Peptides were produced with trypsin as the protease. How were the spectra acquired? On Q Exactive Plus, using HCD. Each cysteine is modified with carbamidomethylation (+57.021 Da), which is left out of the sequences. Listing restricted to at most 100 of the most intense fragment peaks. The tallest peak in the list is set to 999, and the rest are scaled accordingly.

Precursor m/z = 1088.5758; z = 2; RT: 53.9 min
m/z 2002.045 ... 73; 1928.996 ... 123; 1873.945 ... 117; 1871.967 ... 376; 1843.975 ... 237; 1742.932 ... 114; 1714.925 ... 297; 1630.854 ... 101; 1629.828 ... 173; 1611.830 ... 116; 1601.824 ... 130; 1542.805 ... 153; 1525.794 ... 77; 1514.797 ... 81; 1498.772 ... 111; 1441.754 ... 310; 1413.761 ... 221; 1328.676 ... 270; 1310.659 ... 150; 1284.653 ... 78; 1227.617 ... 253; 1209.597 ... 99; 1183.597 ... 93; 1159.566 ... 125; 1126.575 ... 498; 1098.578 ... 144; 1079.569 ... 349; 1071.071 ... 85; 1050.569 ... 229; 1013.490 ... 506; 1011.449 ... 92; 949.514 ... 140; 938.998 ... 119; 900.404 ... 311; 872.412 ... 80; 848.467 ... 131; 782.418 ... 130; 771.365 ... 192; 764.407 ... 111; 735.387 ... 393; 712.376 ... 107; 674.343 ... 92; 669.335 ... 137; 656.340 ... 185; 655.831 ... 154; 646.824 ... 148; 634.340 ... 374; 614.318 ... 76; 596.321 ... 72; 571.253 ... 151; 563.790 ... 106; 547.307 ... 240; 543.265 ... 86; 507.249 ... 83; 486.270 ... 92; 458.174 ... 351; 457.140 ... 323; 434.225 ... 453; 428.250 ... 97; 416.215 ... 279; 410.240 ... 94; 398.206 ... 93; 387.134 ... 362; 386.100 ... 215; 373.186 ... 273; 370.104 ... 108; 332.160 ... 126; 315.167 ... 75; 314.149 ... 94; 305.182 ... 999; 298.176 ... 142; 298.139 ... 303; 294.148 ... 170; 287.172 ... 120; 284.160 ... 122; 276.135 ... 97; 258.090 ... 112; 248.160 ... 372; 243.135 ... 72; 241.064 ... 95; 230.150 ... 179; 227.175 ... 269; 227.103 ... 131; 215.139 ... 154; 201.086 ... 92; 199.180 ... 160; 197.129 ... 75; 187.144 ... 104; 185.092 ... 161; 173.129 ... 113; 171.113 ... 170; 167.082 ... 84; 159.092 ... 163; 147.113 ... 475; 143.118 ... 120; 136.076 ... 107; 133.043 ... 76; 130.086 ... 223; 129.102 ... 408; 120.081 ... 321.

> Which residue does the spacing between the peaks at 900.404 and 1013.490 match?
For a gap of 113.086, the match is leucine or isoleucine (L/I), with residue mass 113.084.

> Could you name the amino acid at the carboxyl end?
Lysine, symbol K.

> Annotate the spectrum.
y1 +K at 147.113; y2 +T at 248.160; y3 +G at 305.182; y4 +E at 434.225; y5 +L at 547.307; y6 +S at 634.340; y7 +T at 735.387; y8 +L at 848.467; y9 +T at 949.514; y10 +T at 1050.569; y17^2 at 938.998; b2 +GL at 171.113; b6 at 656.340; b7 +D at 771.365; b8 +E at 900.404; b9 +L at 1013.490; b10 +L at 1126.575; b10^2 at 563.790; b11 +T at 1227.617; b11^2 at 614.318; b12 +T at 1328.676; b13 +L at 1441.754; b14 +T at 1542.805; b15 +S at 1629.828; b16 +L at 1742.932; b17 +E at 1871.967; b18 +G at 1928.996; y1-H2O at 129.102; y1-NH3 at 130.086; y2-H2O at 230.150; y3-H2O at 287.172; y4-H2O at 416.215; b11-H2O at 1209.597; b12-H2O at 1310.659; b12-H2O^2 at 655.831; b13-H2O^2 at 712.376; b14-NH3 at 1525.794; b15-H2O at 1611.830; a2 at 143.118; a8 at 872.412; a10 at 1098.578; a13 at 1413.761; a14 at 1514.797; a16 at 1714.925; a17 at 1843.975; prec-H2O^2 at 1079.569; internal-LT-CO at 187.144; internal-LT-H2O at 197.129; internal-LL-CO at 199.180; internal-EA at 201.086; internal-LT at 215.139; internal-LL at 227.175; internal-LE at 243.135

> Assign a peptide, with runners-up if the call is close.
GLEAERDELLTTLTSLEGTK (confident)

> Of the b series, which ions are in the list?
b2, b6, b7, b8, b9, b10, b11, b12, b13, b14, b15, b16, b17 and b18.

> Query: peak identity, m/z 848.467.
The m/z 848.467 peak is y8, meaning the last 8 residues (LTSLEGTK), charge 1+.